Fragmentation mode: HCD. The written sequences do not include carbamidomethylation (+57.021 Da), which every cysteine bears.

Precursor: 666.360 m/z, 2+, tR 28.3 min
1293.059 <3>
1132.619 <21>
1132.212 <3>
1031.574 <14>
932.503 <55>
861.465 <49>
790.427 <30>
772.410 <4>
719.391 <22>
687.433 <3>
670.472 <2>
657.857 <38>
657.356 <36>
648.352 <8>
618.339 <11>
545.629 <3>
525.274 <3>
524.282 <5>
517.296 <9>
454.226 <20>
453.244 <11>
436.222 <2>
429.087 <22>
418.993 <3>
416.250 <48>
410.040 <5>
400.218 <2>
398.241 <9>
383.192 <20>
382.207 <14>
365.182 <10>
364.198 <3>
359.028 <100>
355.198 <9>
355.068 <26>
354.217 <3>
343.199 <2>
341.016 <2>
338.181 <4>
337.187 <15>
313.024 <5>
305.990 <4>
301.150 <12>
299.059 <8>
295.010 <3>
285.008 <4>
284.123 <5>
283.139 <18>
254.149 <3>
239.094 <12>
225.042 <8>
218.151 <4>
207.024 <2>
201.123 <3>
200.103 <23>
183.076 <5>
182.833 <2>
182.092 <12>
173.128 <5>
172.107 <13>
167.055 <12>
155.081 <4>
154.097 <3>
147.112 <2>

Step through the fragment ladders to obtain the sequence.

The precursor, m/z 666.360 with charge state 2+, has neutral mass 1330.705 Da.

The y series is read from the C-terminus and starts from water plus a proton (19.018):
y1 147.112: +128.094 = K
y2 218.151: +71.039 = A
y4 416.250: +198.099 = a gap (could be P + T, in either order)
y5 517.296: +101.046 = T
y6 618.339: +101.043 = T
y7 719.391: +101.052 = T
y8 790.427: +71.036 = A
y9 861.465: +71.038 = A
y10 932.503: +71.038 = A
y11 1031.574: +99.071 = V
y12 1132.619: +101.045 = T
How far from the last y ion to MH+? 199.09 = a gap (could be A + Q, in either order)

For the b series, read from the N-terminus and start from a proton (1.007):
b2 200.103: +199.096 = a gap (could be A + Q, in either order)
b3 301.150: +101.047 = T
b4 400.218: +99.068 = V

Putting the steps together: <gap 199.096>TVAAATTT<gap 198.099>AK. This is not a full sequence.

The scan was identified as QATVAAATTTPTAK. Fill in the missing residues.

- QA: calculated 199.096, observed 199.096
- PT: calculated 198.100, observed 198.099
Calculated mass 1330.709 Da; observed 1330.705 Da.

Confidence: very high, 99%
Ion assignments: 147.112 y1 | 172.107 a2 | 182.092 b2-H2O | 183.076 b2-NH3 | 200.103 b2 | 201.123 y2-NH3 | 218.151 y2 | 283.139 b3-H2O | 284.123 b3-NH3 | 301.150 b3 | 343.199 int(ATVA) | 382.207 b4-H2O | 383.192 b4-NH3 | 398.241 y4-H2O | 400.218 b4 | 416.250 y4 | 453.244 b5-H2O | 454.226 b5-NH3 | 517.296 y5 | 524.282 b6-H2O | 618.339 y6 | 657.356 precursor-H2O(2+) | 657.857 precursor-H2O(2+) 13C | 719.391 y7 | 790.427 y8 | 861.465 y9 | 932.503 y10 | 1031.574 y11 | 1132.619 y12